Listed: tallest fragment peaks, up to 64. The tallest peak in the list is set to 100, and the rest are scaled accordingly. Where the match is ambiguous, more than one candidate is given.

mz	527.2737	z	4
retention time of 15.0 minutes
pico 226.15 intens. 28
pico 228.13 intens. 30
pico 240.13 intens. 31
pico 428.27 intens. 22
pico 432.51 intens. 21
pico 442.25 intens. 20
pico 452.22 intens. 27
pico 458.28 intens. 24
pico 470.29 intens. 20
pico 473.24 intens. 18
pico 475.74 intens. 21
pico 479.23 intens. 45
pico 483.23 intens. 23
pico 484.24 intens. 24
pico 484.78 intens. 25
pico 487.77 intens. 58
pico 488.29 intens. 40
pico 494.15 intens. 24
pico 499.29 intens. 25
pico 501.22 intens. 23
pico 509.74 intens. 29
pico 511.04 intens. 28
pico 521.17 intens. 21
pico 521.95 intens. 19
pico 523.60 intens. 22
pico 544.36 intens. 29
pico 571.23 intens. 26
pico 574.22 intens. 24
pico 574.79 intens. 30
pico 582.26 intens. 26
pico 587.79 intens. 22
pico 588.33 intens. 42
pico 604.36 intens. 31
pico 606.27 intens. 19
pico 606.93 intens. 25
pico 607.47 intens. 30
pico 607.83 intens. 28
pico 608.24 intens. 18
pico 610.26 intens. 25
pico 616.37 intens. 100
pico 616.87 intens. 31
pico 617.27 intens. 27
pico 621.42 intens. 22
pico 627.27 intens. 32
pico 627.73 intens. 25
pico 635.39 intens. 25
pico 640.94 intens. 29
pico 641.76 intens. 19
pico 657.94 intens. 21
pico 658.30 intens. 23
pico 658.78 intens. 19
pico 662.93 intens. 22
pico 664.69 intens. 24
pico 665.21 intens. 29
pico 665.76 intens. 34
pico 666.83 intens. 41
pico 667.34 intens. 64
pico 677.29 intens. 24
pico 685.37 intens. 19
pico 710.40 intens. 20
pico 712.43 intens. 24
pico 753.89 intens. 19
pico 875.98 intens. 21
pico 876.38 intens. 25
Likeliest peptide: VQKDESSTGSLAMSTRPRR (firm)
Chemical formula: C84H148N30O31S
Precursor error: +0.4 ppm
Protein: Nucleolar protein 8 (NOL8, Q76FK4)
Protein positions: 223-241
Order not fixed by the main ion series: V1-Q2, D4-E5, A12-S14, T15-R16, P17-R19
Peak annotations: 428.27 (y3) | 685.37 (y5) | 487.77 (y8++) | 544.36 (y9++) | 587.79 (y10++) | 616.37 (y11++) | 666.83 (y12++) | 710.40 (y13++) | 753.89 (y14++) | 875.98 (y16++) | 627.27 (y17+++) | 228.13 (b2) | 582.26 (b5-H2O)

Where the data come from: organism=Homo sapiens. Recorded for this sample: strain: HEK293A; material: cells; genotype: co-transfected NTD-RRP1B and CTD-PP1g split TurboID; treatment: biotin labeling; time: 4 h biotin labeling; extract: streptavidin affinity purification, on-bead digestion. Digestion of the proteins employed trypsin. Acquisition: HCD on LTQ Orbitrap. Expect fragment mass errors of up to 0.5 m/z.